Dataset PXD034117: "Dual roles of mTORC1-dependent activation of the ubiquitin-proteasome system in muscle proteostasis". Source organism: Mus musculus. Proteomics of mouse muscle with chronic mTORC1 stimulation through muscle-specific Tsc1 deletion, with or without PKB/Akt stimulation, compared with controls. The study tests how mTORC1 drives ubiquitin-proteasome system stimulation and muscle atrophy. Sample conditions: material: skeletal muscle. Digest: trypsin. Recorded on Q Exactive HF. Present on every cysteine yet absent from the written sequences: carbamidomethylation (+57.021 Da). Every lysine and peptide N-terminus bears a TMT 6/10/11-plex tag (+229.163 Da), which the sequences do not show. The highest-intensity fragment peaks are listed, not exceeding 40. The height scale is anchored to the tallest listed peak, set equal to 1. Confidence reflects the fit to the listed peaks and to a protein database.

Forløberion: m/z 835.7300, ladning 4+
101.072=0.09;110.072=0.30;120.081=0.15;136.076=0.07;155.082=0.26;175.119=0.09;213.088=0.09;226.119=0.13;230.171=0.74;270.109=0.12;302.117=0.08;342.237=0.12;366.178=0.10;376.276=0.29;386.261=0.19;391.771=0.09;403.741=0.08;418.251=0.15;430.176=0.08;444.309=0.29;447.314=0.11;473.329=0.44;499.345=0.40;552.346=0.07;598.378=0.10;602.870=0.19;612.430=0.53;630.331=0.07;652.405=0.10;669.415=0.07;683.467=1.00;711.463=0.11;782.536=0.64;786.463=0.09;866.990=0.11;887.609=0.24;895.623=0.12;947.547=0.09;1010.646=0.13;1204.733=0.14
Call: GVLIAVLDTGVDPGAPGM(+15.99)QVTTDGKPK
Conf.: 99%
Modifications: oxidation on M18
Formula: C139[13C]12H254N33[15N]3O45S
Theoretical neutral mass: 3338.8728 Da
Mass error: +5.4 ppm
Intensity explained: 78%
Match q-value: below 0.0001
Peak identities:
376.276: y1
473.329: y2
887.609: y4
444.309: y4++
552.346: y6++
1204.733: y7
602.870: y7++
652.405: y8++
866.990: y12++
386.261: b2
499.345: b3
612.430: b4
683.467: b5
782.536: b6
895.623: b7
1010.646: b8
155.082: int PG
213.088: int DP
226.119: int PGA
270.109: int DPG
302.117: int PGM(+15.99)
430.176: int PGM(+15.99)Q
101.072: imm. Q
230.171: cleaved tag